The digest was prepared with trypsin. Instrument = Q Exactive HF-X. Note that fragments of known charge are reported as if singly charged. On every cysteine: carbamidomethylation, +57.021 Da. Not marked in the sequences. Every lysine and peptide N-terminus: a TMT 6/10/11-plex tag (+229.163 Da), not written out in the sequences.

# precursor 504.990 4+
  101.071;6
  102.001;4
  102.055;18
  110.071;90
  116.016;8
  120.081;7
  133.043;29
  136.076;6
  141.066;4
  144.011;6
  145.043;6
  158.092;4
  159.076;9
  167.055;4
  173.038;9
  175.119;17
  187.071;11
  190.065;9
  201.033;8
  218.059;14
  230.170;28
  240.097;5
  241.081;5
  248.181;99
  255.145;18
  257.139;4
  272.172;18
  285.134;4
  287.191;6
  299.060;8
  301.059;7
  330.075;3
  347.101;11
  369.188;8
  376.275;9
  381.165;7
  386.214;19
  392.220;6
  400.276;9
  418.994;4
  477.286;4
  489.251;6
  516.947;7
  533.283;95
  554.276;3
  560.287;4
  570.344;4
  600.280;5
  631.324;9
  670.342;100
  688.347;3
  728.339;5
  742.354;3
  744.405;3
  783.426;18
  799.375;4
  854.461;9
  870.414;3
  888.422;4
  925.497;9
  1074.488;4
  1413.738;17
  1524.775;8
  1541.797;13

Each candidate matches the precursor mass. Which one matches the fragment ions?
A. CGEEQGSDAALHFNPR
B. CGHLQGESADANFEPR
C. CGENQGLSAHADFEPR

A fits best. Ion types: b and y; matched: 9 for A, 2 for B and 2 for C.

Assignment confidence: 99%
Peaks accounted for: immonium Q = 101.07, immonium E = 102.06, immonium H = 110.07, immonium F = 120.08, immonium C(cam) = 133.04, y(1)-NH3 = 158.09, int. GE-CO = 159.08, y(1) = 175.12, int. GE = 187.07, cleaved tag = 230.17, y(2)-NH3 = 255.15, int. HF-CO = 257.14, y(2) = 272.17, int. HF = 285.13, y(3)-NH3 = 369.19, y(3) = 386.21, y(6)++ = 392.22, y(4) = 533.28, y(5) = 670.34, y(6) = 783.43, y(7) = 854.46, y(8) = 925.50